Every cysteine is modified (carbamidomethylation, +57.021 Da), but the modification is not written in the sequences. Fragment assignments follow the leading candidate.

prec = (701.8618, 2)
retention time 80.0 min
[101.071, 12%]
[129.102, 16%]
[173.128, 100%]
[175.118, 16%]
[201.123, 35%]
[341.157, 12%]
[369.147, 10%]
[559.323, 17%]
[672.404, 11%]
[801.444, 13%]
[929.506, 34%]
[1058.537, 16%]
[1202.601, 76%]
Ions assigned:
m/z 175.118: y1
m/z 559.323: y5
m/z 672.404: y6
m/z 801.444: y7
m/z 929.506: y9
m/z 1058.537: y10
m/z 1202.601: y12
m/z 201.123: b2
m/z 173.128: a2
Putative IDs:
#1 TVGSEGAELAALER, firm, 99%
PTMs: none
Calculated mass: 1401.7100 Da
Precursor error: -0.7 ppm
Explained intensity: 86%
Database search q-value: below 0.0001
Protein: ubiquitinyl hydrolase 1 (CHLRE_02g117850v5, A0A2K3E3G0)
Taxon: Chlamydomonas reinhardtii
Neutral mass: 1401.709 Da
Order not shown by the fragments: T1-V2, G3-S4, G6-A7, A10-E13

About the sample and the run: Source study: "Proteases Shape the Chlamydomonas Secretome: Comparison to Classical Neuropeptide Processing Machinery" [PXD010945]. The sample material stems from Chlamydomonas reinhardtii. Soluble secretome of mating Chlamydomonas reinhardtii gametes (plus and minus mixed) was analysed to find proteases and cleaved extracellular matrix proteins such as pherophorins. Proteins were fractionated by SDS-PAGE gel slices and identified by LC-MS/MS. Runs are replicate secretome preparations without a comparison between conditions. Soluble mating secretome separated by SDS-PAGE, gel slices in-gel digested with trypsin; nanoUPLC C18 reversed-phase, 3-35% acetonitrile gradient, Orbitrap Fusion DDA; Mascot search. Sample details: material: soluble secretome of mating gametes; extract: SDS-PAGE gel slice, tryptic digest. Proteolytic enzyme: trypsin. Analysis was carried out on Orbitrap Fusion.